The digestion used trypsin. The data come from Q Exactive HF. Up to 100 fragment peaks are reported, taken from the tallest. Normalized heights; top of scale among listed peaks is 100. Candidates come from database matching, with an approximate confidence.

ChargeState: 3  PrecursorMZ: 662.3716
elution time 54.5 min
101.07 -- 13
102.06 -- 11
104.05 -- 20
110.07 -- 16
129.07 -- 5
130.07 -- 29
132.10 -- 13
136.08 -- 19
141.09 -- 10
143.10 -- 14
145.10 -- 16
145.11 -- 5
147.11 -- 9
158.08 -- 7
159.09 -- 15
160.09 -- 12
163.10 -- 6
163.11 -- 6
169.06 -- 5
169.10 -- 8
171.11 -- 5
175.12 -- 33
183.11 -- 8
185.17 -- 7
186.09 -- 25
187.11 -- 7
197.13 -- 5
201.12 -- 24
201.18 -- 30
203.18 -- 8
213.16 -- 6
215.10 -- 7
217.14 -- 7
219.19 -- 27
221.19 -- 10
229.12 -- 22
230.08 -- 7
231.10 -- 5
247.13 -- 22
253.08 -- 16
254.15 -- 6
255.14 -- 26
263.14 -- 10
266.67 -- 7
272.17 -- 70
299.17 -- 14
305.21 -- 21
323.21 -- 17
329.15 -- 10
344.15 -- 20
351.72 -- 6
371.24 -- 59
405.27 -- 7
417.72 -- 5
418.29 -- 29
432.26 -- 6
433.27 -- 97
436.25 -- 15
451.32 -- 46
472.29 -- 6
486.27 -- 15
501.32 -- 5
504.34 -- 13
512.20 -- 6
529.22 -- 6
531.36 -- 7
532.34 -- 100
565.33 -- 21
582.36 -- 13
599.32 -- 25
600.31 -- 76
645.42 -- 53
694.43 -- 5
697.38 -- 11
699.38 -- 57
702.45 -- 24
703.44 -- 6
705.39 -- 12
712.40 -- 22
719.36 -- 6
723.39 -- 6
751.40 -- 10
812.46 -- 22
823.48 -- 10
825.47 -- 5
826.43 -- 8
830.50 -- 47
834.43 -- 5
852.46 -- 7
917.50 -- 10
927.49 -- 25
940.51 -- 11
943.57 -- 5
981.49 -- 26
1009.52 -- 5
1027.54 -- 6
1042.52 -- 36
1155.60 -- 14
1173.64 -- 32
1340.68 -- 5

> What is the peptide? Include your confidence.
1. (+304.21)-QVLGQLDDLVNDVPR: 0.99

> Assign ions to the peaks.
101.07 is immonium Q; 171.11 is internal LG; 175.12 is y_1; 185.17 is internal VL-CO; 186.09 is internal GQ; 187.11 is internal DV-CO; 197.13 is internal VP; 201.12 is internal LD-CO; 213.16 is internal VL; 215.10 is internal DV; 229.12 is internal LD; 230.08 is internal ND; 255.14 is y_2-NH3; 272.17 is y_2; 299.17 is internal LGQ; 329.15 is internal VND; 344.15 is internal LDD; 371.24 is y_3; 405.27 is a_1; 433.27 is b_1; 486.27 is y_4; 504.34 is a_2; 532.34 is b_2; 600.31 is y_5; 645.42 is b_3; 699.38 is y_6; 702.45 is b_4; 812.46 is y_7; 830.50 is b_5; 927.49 is y_8; 1042.52 is y_9; 1155.60 is y_10; 1173.64 is b_8; 1340.68 is y_12